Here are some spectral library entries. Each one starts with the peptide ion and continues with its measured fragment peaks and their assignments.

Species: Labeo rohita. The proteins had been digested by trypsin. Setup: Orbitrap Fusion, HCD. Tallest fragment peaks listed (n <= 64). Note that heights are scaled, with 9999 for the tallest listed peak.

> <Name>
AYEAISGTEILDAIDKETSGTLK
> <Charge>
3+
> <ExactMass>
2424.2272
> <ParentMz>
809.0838
|n|MZ|RelativeIntensity|ion|
|-----|-----|-----|-----|
|1|120.080|781||
|2|129.101|836|y_1-H2O|
|3|136.074|4035|immonium Y|
|4|143.116|1119||
|5|147.111|827|y_1|
|6|157.132|545||
|7|173.091|583|int. EA-CO|
|8|173.127|731||
|9|173.464|4001||
|10|173.483|3635||
|11|201.085|1623|int. EA|
|12|201.121|3127|y_4-NH3²⁺|
|13|207.111|9999|a_2|
|14|229.117|573|int. LD|
|15|235.106|6928|b_2|
|16|260.194|648|y_2|
|17|272.167|639||
|18|293.111|723|int. YE|
|19|314.167|571|int. EAI|
|20|357.138|619||
|21|364.147|4755|b_3|
|22|375.147|1291|int. SGTE|
|23|401.202|665|int. EAIS|
|24|435.183|4121|b_4|
|25|470.223|599||
|26|476.257|696||
|27|488.233|1219||
|28|541.256|576||
|29|591.287|1073||
|30|601.307|730||
|31|606.340|904|y_6|
|32|633.352|583||
|33|651.328|590||
|34|695.869|770|y_13²⁺|
|35|704.365|1482||
|36|735.384|772|y_7|
|37|787.371|539||
|38|816.926|615|y_15²⁺|
|39|817.445|1920||
|40|863.436|1383||
|41|867.461|696|y_16²⁺|
|42|867.950|878||
|43|895.961|2968|y_17²⁺|
|44|900.455|576||
|45|930.474|1365|y_18-H2O²⁺|
|46|939.479|7992|y_18²⁺|
|47|978.500|1831|y_9|
|48|996.020|3205|y_19²⁺|
|49|1003.529|1686||
|50|1031.536|2719|y_20²⁺|
|51|1087.545|754|y_21-NH3²⁺|
|52|1090.553|2558||
|53|1091.582|1620|y_10|
|54|1092.602|650||
|55|1096.062|1578|y_21²⁺|
|56|1096.559|2375|y_21²⁺ isotope|
|57|1097.534|535||
|58|1161.601|739||
|59|1162.615|1970|y_11|
|60|1191.601|1474||
|61|1277.642|2895|y_12|
|62|1319.649|696||
|63|1390.720|2456|y_13|
|64|1503.836|576||
Posterior probability: 0.99

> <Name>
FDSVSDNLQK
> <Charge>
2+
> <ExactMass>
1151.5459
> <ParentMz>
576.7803
|n|MZ|RelativeIntensity|ion|
|-----|-----|-----|-----|
|1|101.070|2148|immonium Q|
|2|102.054|199||
|3|110.070|331||
|4|120.080|1658|immonium F|
|5|129.101|964|y_1-H2O|
|6|130.085|293|y_1-NH3|
|7|136.074|890||
|8|143.080|192||
|9|143.116|183||
|10|147.111|668|y_1|
|11|159.111|201||
|12|169.132|864||
|13|173.127|208||
|14|173.466|834||
|15|173.485|235||
|16|175.117|446||
|17|185.127|220||
|18|187.106|226||
|19|197.127|537||
|20|214.153|9999||
|21|217.096|356||
|22|233.130|361||
|23|235.106|556|a_2|
|24|242.148|2749||
|25|244.163|224||
|26|251.119|254||
|27|258.143|431|y_2-NH3|
|28|261.124|185||
|29|263.101|747|b_2|
|30|268.164|349||
|31|276.153|417||
|32|313.185|1177||
|33|332.120|276|b_3-H2O|
|34|350.131|290|b_3|
|35|355.067|633||
|36|375.221|749||
|37|392.188|181||
|38|393.137|566||
|39|446.162|193||
|40|490.246|401||
|41|492.205|178||
|42|530.288|525||
|43|536.216|178||
|44|606.284|262||
|45|630.315|353||
|46|632.345|662||
|47|634.279|261||
|48|647.342|180||
|49|654.312|209||
|50|668.293|283||
|51|693.350|324||
|52|704.351|999|y_6|
|53|710.330|436||
|54|767.352|2113||
|55|803.414|227|y_7|
|56|810.383|205||
|57|838.387|1694||
|58|890.448|751|y_8|
|59|893.454|205||
|60|909.423|4397||
|61|951.435|193||
|62|1005.476|346|y_9|
|63|1022.499|422||
|64|1023.513|471||
Posterior probability: 0.99

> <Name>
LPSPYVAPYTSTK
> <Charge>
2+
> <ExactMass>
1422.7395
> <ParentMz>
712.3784
|n|MZ|RelativeIntensity|ion|
|-----|-----|-----|-----|
|1|129.101|1080|y_1-H2O|
|2|136.074|1817|immonium Y|
|3|143.116|1035||
|4|147.111|1208|y_1|
|5|155.080|619||
|6|157.096|1787|int. PS-CO|
|7|169.132|1203||
|8|171.075|809||
|9|173.091|671||
|10|173.127|1315||
|11|173.464|2636||
|12|173.483|1659||
|13|175.117|682||
|14|183.147|3318|a_2|
|15|185.090|3330|int. PS|
|16|201.122|648||
|17|211.142|4099|b_2|
|18|214.153|1119||
|19|229.116|770||
|20|233.127|2697|int. PY-CO|
|21|248.158|797|y_2|
|22|261.121|3506|int. PY|
|23|280.163|611|b_3-H2O|
|24|284.158|794||
|25|288.201|1059||
|26|298.174|3374|b_3|
|27|306.142|671||
|28|330.142|1235|int. SPY-H2O|
|29|335.191|1407|y_3|
|30|348.153|1211|int. SPY|
|31|360.189|2141|int. PYV|
|32|419.227|700||
|33|431.225|885|int. PYVA|
|34|436.236|1379|y_4|
|35|445.205|1037|int. PSPY|
|36|446.221|2968||
|37|518.258|765||
|38|544.274|765|int. PSPYV|
|39|563.789|9364|y_10²⁺|
|40|574.279|1362||
|41|598.300|1058|y_11-H2O²⁺|
|42|607.305|1146|y_11²⁺|
|43|645.315|1138||
|44|655.829|1064|y_12²⁺|
|45|656.332|1360|y_12²⁺ isotope|
|46|657.358|701|b_6|
|47|677.345|659||
|48|678.349|1356||
|49|696.352|9999|y_6|
|50|728.396|998|b_7|
|51|767.388|8622|y_7|
|52|815.419|1357||
|53|816.422|1622||
|54|827.397|907||
|55|866.455|6035|y_8|
|56|892.484|818||
|57|893.491|840||
|58|1021.546|1124||
|59|1026.496|1819||
|60|1029.516|3591|y_9|
|61|1126.570|7919|y_10|
|62|1182.559|817||
|63|1213.600|5883|y_11|
|64|1310.653|722|y_12|
Posterior probability: 0.99

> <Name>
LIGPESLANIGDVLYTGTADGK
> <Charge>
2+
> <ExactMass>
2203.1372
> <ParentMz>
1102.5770
|n|MZ|RelativeIntensity|ion|
|-----|-----|-----|-----|
|1|155.080|511|int. GP|
|2|173.465|3530||
|3|173.484|2193||
|4|199.179|1700|a_2|
|5|204.132|2115|y_2|
|6|227.101|1824|int. PE|
|7|227.174|510|b_2|
|8|284.122|2084|int. GPE|
|9|314.132|742|int. PES|
|10|319.158|1726|y_3|
|11|320.156|493||
|12|371.152|526|int. GPES|
|13|390.195|1031|y_4|
|14|397.206|1003|int. IGPE|
|15|438.232|623||
|16|456.242|684||
|17|466.227|964||
|18|484.238|1001||
|19|491.242|982|y_5|
|20|510.282|790||
|21|534.284|492||
|22|537.261|727||
|23|548.264|3559|y_6|
|24|555.274|582||
|25|569.326|509|a_6|
|26|579.308|1350|b_6-H2O|
|27|597.319|1181|b_6|
|28|631.300|592|y_7-H2O|
|29|634.267|504||
|30|649.310|4480|y_7|
|31|652.290|684||
|32|668.359|865||
|33|682.401|507||
|34|692.389|720|b_7-H2O|
|35|710.400|825|b_7|
|36|763.428|522|b_8-H2O|
|37|765.374|1665||
|38|781.439|531|b_8|
|39|782.405|1244||
|40|812.373|4934|y_8|
|41|878.450|881|b_9-NH3|
|42|895.482|1182|b_9|
|43|925.455|2820|y_9|
|44|931.969|533||
|45|952.474|589||
|46|960.964|853||
|47|961.477|1225||
|48|989.486|889|y_20²⁺|
|49|989.990|1232|y_20²⁺ isotope|
|50|990.509|821||
|51|1008.567|1108|b_10|
|52|1024.523|1499|y_10|
|53|1139.550|1141|y_11|
|54|1166.606|530||
|55|1178.561|665|y_12-H2O|
|56|1196.569|9999|y_12|
|57|1309.648|2247|y_13|
|58|1406.663|599|y_14-NH3|
|59|1423.693|3503|y_14|
|60|1494.731|3274|y_15|
|61|1495.734|3447|y_15 isotope|
|62|1607.811|869|y_16|
|63|1694.843|812|y_17|
|64|1695.835|936|y_17 isotope|
Posterior probability: 0.99